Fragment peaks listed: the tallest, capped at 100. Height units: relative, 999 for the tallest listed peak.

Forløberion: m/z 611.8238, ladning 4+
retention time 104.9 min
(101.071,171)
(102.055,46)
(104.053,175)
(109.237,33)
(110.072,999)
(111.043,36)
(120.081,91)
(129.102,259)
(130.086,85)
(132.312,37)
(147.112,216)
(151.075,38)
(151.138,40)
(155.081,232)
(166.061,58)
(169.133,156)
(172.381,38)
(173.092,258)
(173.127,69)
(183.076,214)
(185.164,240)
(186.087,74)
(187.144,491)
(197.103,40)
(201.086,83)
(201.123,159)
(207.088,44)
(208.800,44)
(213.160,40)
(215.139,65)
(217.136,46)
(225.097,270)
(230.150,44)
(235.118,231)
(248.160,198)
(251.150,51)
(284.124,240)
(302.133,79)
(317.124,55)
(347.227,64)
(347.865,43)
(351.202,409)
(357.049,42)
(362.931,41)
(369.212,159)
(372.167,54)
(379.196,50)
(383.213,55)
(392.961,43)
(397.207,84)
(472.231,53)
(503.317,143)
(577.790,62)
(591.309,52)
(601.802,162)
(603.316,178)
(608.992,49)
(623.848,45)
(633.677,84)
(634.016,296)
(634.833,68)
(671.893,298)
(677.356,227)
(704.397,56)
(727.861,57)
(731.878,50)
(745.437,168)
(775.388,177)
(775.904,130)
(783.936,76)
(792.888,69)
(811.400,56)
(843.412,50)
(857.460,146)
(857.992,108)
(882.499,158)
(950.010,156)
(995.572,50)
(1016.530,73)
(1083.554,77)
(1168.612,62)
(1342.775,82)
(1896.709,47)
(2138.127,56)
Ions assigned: 101.07 is immonium Q; 102.06 is a1; 104.05 is immonium M; 110.07 is immonium H; 120.08 is immonium F; 129.10 is y1-H2O; 130.09 is y1-NH3; 147.11 is y1; 173.09 is a2; 173.13 is VT-CO internal; 183.08 is b2-H2O; 186.09 is GQ internal; 197.10 is SH-CO internal; 201.09 is b2; 201.12 is VT internal; 207.09 is SH-H2O internal; 215.14 is y4-NH3 2+; 225.10 is SH internal; 230.15 is y2-H2O; 235.12 is HP internal; 248.16 is y2; 251.15 is HI internal; 284.12 is b3-H2O; 302.13 is b3; 317.12 is MGQ internal; 347.23 is y3; 372.17 is FSH internal; 397.21 is b4-H2O; 503.32 is y5; 633.68 is y17 3+; 671.89 is y12 2+; 677.36 is y18 3+; 745.44 is y7; 783.94 is y14 2+; 882.50 is y8; 950.01 is y17 2+; 1342.78 is y12
Peptide: EATIMGQFSHPHILHLEGVVTK
Confidence: 0.99
Mass error: -0.9 ppm
Matched intensity: 56%
Organism: Homo sapiens

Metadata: Derived from Homo sapiens. Sample conditions: material: cultured cells; method: SILAC triplex (light, medium, heavy), Q Exactive HCD DDA; mixed cell types: embryonic stem cells, embryonic stem cell-derived MSC, bone marrow-derived MSC; extract: chromatin-bound protein fraction; fraction: 7. For digestion, trypsin was used. The fragmentation method was HCD.